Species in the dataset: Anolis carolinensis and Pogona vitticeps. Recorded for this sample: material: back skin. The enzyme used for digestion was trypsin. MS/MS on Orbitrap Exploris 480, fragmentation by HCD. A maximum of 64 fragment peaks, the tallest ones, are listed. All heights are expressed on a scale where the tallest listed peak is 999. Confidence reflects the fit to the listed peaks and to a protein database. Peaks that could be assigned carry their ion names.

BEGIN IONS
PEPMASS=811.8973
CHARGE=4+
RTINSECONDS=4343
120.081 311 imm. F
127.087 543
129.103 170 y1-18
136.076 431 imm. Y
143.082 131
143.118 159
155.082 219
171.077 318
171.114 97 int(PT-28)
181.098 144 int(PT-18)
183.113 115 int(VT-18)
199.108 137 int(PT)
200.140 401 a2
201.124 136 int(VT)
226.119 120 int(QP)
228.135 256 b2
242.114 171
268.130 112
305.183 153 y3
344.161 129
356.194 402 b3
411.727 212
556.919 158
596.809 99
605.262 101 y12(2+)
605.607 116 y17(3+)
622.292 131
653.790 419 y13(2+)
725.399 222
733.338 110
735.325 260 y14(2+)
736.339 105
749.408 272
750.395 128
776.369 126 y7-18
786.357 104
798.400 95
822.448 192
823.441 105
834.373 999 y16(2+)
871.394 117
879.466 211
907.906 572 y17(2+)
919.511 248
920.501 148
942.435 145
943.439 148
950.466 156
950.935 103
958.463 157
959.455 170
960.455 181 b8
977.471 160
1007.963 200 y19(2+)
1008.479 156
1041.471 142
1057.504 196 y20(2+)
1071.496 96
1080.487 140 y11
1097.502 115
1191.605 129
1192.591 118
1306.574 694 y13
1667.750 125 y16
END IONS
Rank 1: NLQPDTQYK(+43.01)VTVFPTYPEGDGGRMSDTGK
Confidence in the match: very weak, 35%
Precursor neutral mass: 3243.560 Da